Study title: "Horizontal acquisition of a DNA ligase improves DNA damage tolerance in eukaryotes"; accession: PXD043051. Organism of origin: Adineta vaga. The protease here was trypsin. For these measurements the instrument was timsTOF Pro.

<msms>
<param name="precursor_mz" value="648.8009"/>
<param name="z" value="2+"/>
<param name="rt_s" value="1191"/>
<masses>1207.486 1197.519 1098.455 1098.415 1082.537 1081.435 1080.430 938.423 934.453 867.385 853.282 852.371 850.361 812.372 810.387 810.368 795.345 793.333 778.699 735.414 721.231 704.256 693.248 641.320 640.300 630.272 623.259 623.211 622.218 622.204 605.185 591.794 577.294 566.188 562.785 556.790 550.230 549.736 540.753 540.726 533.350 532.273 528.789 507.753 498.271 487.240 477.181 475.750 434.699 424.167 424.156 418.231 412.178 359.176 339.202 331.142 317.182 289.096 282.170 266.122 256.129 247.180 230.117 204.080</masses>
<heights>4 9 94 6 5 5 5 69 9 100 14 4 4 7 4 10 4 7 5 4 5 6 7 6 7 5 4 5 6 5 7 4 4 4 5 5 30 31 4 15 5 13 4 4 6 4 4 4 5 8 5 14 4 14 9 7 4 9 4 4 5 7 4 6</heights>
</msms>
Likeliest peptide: VVC[Carbamidomethyl]AGYDNGDVK, confident
Formula: C54H85N15O20S
Calculated monoisotopic mass: 1295.5816 Da
Error: +4.4 ppm
Intensity explained: 60%
Cleavages seen: 7 of 11
Residues whose order the peaks leave open: Y6-D7, G9-K12
Annotation:
- 867.385: y8+
- 1098.455: y10+
- 938.423: y9+
- 549.736: y10++
- 540.726: y10-H2O++
- 418.231: y4+
- 359.176: b3+
- 532.273: y5+
- 810.368: y7+
- 1197.519: y11+
- 289.096: internal C[Carbamidomethyl]AG
- 331.142: internal VC[Carbamidomethyl]A
- 793.333: y7-NH3+
- 1081.435: y10-NH3+
- 630.272: y6-NH3+
- 487.240: b5+
- 850.361: y8-NH3+